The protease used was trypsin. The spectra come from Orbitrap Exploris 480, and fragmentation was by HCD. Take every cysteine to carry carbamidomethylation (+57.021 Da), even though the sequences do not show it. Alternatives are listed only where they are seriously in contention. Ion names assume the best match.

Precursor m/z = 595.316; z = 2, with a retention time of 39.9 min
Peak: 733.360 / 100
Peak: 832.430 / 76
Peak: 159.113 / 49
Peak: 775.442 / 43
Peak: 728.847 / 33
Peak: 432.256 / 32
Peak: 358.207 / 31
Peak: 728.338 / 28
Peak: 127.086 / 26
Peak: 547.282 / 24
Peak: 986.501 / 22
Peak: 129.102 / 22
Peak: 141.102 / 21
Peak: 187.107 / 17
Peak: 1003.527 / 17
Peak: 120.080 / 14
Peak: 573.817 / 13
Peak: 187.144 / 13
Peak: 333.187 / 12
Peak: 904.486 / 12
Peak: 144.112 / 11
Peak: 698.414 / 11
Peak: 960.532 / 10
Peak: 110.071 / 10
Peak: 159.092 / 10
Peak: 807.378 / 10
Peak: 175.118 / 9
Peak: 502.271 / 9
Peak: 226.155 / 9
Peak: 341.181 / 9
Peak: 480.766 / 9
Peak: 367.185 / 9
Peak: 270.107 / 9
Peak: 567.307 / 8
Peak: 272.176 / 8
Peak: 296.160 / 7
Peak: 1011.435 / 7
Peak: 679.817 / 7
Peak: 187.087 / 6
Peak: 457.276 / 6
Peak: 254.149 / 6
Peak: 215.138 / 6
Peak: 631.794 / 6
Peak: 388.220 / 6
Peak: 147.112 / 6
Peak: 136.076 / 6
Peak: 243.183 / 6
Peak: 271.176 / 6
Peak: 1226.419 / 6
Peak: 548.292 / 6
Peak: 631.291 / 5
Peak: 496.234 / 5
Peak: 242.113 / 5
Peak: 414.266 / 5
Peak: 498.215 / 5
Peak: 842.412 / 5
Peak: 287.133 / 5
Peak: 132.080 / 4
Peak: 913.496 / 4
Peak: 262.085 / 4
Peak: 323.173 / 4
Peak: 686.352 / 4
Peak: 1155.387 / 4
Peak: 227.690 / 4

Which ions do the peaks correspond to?
175.118 = y1; 333.187 = y3; 432.256 = y4; 547.282 = y5; 733.360 = y6; 367.185 = y6^2+; 832.430 = y7; 1003.527 = y8; 502.271 = y8^2+; 187.107 = b2; 358.207 = b3; 457.276 = b4; 986.501 = y8-17; 341.181 = b3-17; 159.113 = a2; 243.183 = internal-VK(carb)-28; 271.176 = internal-VK(carb); 159.092 = immonium W

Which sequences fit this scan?
SVK(carb)VWDVGTR
Estimated confidence: fairly confident
Other possibilities: nothing close

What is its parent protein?
Superkiller complex protein 8 (SKIC8, Q9GZS3), residues 255 to 264.